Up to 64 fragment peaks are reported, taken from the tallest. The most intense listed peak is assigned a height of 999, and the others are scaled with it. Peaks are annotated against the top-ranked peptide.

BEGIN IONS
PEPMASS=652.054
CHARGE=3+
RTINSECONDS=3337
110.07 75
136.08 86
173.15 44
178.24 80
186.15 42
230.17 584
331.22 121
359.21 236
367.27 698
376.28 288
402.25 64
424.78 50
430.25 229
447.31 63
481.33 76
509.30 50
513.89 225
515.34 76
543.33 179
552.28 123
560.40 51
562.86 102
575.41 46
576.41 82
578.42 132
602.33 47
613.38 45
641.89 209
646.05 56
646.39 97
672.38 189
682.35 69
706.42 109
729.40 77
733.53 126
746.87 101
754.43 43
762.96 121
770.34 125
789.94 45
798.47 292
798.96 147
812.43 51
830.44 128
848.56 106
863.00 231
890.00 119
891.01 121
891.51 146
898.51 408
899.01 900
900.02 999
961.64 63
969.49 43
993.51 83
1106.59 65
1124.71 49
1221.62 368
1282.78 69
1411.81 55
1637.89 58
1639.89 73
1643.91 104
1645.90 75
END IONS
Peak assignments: 136.08 (imm(Y)), 230.17 (tag ion), 331.22 (a1), 359.21 (b1), 367.27 (y2^2), 376.28 (y1), 402.25 (a2), 424.78 (y3^2), 430.25 (b2), 481.33 (y4^2), 515.34 (a3), 543.33 (b3), 562.86 (y5^2), 613.38 (y6^2), 641.89 (y7^2), 646.05 (prec-H2O^3), 646.39 (prec-H2O^3 M+1), 672.38 (b4), 706.42 (y8^2), 729.40 (b5), 733.53 (y2), 762.96 (y9^2), 789.94 (b10^2), 798.47 (y10^2), 812.43 (b6-H2O), 830.44 (b6), 848.56 (y3), 961.64 (y4), 993.51 (b7), 1106.59 (b8), 1124.71 (y5), 1221.62 (b9), 1282.78 (y7), 1411.81 (y8)
Possible identities:
1) [TMT6plex]-EAIEGTYIDK[TMT6plex]K[TMT6plex] | 0.99
Intensity explained: 52% | Bond coverage: 10 of 10 | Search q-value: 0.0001 | Measured neutral mass: 1953.140 Da | Stretches of unproven order: none

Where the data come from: The sample is from Felis catus. Conditions of this sample: material: kidney medulla. For digestion, trypsin was used. The peptides were measured on Orbitrap Fusion Lumos.